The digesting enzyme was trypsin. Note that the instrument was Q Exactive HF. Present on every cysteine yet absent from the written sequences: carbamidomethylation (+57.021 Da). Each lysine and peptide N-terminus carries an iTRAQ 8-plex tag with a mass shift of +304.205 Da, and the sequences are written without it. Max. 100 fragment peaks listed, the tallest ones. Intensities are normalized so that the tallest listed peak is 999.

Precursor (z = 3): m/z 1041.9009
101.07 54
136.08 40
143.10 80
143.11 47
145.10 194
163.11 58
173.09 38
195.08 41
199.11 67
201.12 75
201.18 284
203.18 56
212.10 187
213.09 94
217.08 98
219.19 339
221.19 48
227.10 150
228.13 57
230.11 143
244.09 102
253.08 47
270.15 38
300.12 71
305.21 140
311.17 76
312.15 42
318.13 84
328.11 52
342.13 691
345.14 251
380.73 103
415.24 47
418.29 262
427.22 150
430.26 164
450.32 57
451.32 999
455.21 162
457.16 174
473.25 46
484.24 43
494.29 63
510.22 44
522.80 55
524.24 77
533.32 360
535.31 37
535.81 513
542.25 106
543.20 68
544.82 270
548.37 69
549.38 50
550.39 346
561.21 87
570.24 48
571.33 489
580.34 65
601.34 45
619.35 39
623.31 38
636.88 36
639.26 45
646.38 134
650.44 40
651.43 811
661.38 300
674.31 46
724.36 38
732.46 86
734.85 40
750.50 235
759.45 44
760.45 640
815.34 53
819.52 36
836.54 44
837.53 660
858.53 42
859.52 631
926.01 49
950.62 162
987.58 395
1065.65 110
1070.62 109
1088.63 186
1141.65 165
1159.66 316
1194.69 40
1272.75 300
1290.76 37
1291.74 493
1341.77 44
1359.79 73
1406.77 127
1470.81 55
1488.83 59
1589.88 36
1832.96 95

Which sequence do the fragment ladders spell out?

Given a precursor m/z of 1041.9009 and a charge of 3+, the neutral mass equals 3122.681 Da.

With water plus a proton (19.018) as the starting point, the y ladder from the C-terminus reads:
y1 451.32: +432.30 = K(+304.21)
y2 550.39: +99.07 = V
y3 651.43: +101.04 = T
y4 750.50: +99.07 = V
y5 837.53: +87.03 = S
y6 950.62: +113.09 = L/I
y7 1065.65: +115.03 = D
y8 1194.69: +129.04 = E
y9 1291.74: +97.05 = P
y10 1406.77: +115.03 = D
Whole peptide (MH+) minus the last y ion: 1716.92 = a gap, left open

b-ion series, N-terminus onward, starting at 1.007 (a proton):
b1 418.29: +417.28 = L/I with the terminal +304.21
b2 533.32: +115.03 = D
b3 661.38: +128.06 = Q
b4 760.45: +99.07 = V
b5 859.52: +99.07 = V
b6 987.58: +128.06 = Q
b7 1088.63: +101.05 = T
b8 1159.66: +71.03 = A
b9 1272.75: +113.09 = L/I
b10 1359.79: +87.04 = S
b11 1488.83: +129.04 = E
b12 1589.88: +101.05 = T
b14 1832.96: +243.08 = a gap consistent with D + Q, or E + N

From b 1589.88, y 1406.77 and the neutral mass: 128.05 = Q

We match the spectrum to IDQVVQTALSETQDPEDISVTVK, calculated mass 3122.681 Da. The steps do not tell L from I, so the letters chosen there are not shown by the ladders.

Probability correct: 99%
Fragment ions: 101.07 [imm(Q)] | 173.09 [int TA] | 199.11 [int PE-CO] | 201.12 [int LS] | 212.10 [int QT-H2O] | 213.09 [int DP] | 217.08 [int SE] | 227.10 [int PE] | 228.13 [int QV] | 230.11 [int QT] | 244.09 [int DQ] | 300.12 [int SET-H2O] | 305.21 [cleaved tag] | 318.13 [int SET] | 342.13 [int DPE] | 345.14 [int TQD] | 418.29 [b_1] | 451.32 [y_1] | 455.21 [int PEDI] | 457.16 [int DPED] | 533.32 [b_2] | 542.25 [int PEDIS] | 550.39 [y_2] | 646.38 [y_9++] | 651.43 [y_3] | 661.38 [b_3] | 732.46 [a_4] | 750.50 [y_4] | 760.45 [b_4] | 819.52 [y_5-H2O] | 837.53 [y_5] | 859.52 [b_5] | 950.62 [y_6] | 987.58 [b_6] | 1065.65 [y_7] | 1070.62 [b_7-H2O] | 1088.63 [b_7] | 1141.65 [b_8-H2O] | 1159.66 [b_8] | 1194.69 [y_8] | 1272.75 [b_9] | 1291.74 [y_9] | 1341.77 [b_10-H2O] | 1359.79 [b_10] | 1406.77 [y_10] | 1470.81 [b_11-H2O] | 1488.83 [b_11] | 1589.88 [b_12] | 1832.96 [b_14]